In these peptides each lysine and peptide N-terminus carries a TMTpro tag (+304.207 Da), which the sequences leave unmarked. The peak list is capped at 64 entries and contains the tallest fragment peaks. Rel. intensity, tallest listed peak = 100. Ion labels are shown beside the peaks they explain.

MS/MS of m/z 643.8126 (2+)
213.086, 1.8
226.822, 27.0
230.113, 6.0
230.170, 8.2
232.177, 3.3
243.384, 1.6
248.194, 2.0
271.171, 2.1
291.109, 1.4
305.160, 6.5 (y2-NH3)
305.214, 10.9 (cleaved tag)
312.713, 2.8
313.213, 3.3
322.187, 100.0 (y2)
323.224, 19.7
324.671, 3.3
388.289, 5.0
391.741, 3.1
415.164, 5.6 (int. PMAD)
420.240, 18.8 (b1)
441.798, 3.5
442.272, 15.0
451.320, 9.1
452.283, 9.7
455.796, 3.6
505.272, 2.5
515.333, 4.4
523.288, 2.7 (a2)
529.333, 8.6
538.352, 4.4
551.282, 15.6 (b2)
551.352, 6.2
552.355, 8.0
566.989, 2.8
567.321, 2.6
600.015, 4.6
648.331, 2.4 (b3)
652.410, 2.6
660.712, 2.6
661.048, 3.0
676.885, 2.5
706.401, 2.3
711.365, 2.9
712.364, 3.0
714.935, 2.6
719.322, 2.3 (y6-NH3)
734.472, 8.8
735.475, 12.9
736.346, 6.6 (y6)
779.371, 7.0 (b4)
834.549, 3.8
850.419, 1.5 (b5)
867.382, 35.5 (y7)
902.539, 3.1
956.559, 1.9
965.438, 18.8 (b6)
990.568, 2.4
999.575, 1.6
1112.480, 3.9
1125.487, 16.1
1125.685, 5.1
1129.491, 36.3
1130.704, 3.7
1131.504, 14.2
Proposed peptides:
- DMPMADFR 99%
Chemical formula: C49[13C]7H88N12[15N]2O16S2
Theoretical neutral mass: 1285.6120 Da
Intensity explained: 43%
Backbone bonds with an ion: 6 of 7
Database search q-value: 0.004
Measured neutral mass: 1285.611 Da

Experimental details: Protease used: trypsin. Instrument: Orbitrap Fusion Lumos.